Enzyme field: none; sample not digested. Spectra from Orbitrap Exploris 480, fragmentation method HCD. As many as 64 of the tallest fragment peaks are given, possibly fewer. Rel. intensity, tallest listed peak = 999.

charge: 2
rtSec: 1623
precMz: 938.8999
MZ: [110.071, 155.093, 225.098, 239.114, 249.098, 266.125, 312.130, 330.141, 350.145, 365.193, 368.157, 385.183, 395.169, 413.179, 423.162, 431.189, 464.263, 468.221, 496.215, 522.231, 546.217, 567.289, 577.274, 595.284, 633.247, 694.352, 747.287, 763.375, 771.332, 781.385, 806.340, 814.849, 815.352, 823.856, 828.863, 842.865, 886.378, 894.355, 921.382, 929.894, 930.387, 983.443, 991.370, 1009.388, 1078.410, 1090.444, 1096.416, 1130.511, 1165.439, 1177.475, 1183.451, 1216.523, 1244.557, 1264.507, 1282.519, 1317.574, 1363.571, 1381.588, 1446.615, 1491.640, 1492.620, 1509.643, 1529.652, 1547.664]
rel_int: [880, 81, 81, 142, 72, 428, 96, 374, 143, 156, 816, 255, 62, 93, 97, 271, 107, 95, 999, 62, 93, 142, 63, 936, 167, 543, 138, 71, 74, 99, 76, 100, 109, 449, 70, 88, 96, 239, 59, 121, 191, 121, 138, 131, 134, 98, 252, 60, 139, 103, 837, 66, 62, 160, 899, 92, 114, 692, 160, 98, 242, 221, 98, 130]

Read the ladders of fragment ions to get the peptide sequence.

Charge 2+ and m/z 938.8999 put the neutral mass of the precursor at 1875.785 Da.

y-ion ladder, read starting at the C-terminus, from H2O plus a proton (19.018):
y(n) 330.141: +311.123 = a gap, left open
y(n) 431.189: +101.048 = T
y(n) 546.217: +115.028 = D
y(n) 633.247: +87.030 = S
y(n) 747.287: +114.040 = N
y(n) 894.355: +147.068 = F
y(n) 1009.388: +115.033 = D
y(n) 1096.416: +87.028 = S
y(n) 1183.451: +87.035 = S
y(n) 1282.519: +99.068 = V
y(n) 1381.588: +99.069 = V
y(n) 1509.643: +128.055 = Q
From the final y ion to the whole peptide (MH+): 367.15 = a gap, left open

b series, reading in from the N-terminus, initial value a proton (1.007):
b(n) 368.157: +367.150 = a gap, left open
b(n) 496.215: +128.058 = Q
b(n) 595.284: +99.069 = V
b(n) 694.352: +99.068 = V
b(n) 781.385: +87.033 = S
b(n) 983.443: +202.058 = a gap, perhaps A + M, or C + V, or D + S
b(n) 1130.511: +147.068 = F
b(n) 1244.557: +114.046 = N
b(n) 1446.615: +202.058 = a gap, perhaps A + M, or C + V, or D + S
b(n) 1547.664: +101.049 = T
Interval from the last b ion to the full peptide (MH+ less H2O): 311.12 = a gap, left open

These singly charged ions give only part of the sequence: {367.150}QVVSSDFNSDT{311.123}.

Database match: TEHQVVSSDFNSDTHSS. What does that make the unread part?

TEH weighs 367.149, for the gap of 367.150.
HSS weighs 311.123, for the gap of 311.123.
Whole peptide: calculated 1875.787 Da, measured 1875.785.

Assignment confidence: 99%
Fragment matches: 110.07: H immonium; 225.10: int(HS); 239.11: int(TH); 266.13: int(HQ); 312.13: y3-H2O; 330.14: y3; 350.15: b3-H2O; 365.19: int(HQV); 368.16: b3; 395.17: int(EHQ); 413.18: y4-H2O; 431.19: y4; 464.26: int(HQVV); 468.22: a4; 496.22: b4; 546.22: y5; 567.29: a5; 577.27: b5-H2O; 595.28: b5; 633.25: y6; 694.35: b6; 747.29: y7; 763.38: b7-H2O; 781.39: b7; 814.85: y15-H2O^2+; 815.35: y15-H2O^2+ isotope; 823.86: y15^2+; 842.87: b15^2+; 886.38: b16^2+; 894.36: y8; 929.89: prec-H2O^2+; 930.39: prec-NH3^2+; 983.44: b9; 991.37: y9-H2O; 1009.39: y9; 1078.41: y10-H2O; 1096.42: y10; 1130.51: b10; 1165.44: y11-H2O; 1183.45: y11; 1244.56: b11; 1264.51: y12-H2O; 1282.52: y12; 1363.57: y13-H2O; 1381.59: y13; 1446.62: b13; 1491.64: y14-H2O; 1492.62: y14-NH3; 1509.64: y14; 1529.65: b14-H2O; 1547.66: b14